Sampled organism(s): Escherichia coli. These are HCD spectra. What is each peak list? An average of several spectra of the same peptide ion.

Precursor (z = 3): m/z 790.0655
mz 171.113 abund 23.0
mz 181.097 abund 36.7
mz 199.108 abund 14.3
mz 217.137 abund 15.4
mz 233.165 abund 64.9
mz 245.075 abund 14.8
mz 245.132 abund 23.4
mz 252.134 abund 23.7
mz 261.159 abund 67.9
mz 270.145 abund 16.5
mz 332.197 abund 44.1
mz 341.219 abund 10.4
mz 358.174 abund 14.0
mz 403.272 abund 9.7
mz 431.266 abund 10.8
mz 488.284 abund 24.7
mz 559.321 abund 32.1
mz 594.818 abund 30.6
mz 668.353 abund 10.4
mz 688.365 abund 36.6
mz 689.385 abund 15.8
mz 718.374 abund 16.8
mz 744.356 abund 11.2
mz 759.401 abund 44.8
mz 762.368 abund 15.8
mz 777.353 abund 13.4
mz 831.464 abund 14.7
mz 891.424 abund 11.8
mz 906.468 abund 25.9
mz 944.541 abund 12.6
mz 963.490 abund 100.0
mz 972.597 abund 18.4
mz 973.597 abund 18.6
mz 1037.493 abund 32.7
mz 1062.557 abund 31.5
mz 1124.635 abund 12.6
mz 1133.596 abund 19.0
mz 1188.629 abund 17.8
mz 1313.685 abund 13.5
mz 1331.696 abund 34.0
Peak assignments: y4 = 488.28, y5 +A = 559.32, y6 +E = 688.37, y7 +A = 759.40, y8 +F = 906.47, y9 +G = 963.49, y10 +V = 1062.56, y11 +A = 1133.60, y13 +PT = 1331.70, b2 +FL = 261.16, b3 +A = 332.20, b4 +V = 431.27, b7 +DES = 762.37, b9 +FQ = 1037.49, y3-NH3 = 358.17, y13-H2O = 1313.69, b7-H2O = 744.36, b8-H2O = 891.42, a2 = 233.17, a4 = 403.27, internal AV = 171.11, internal PT-H2O = 181.10, internal PT = 199.11, internal DE = 245.08, internal PTA-H2O = 252.13, internal PTA = 270.15
Putative peptide: FLAVDESFQPTAVGFAEALNNK
Match confidence: near certain
Alternatives: none close
Modifications: none; Matched intensity: 77%; Bonds covered: 13 of 21; Source protein: Acid stress chaperone HdeA (hdeA, P0AES9); Protein's organism: Escherichia coli; Residues whose order the peaks leave open: F1-L2, D5-S7, F8-Q9, P10-T11, L19-K22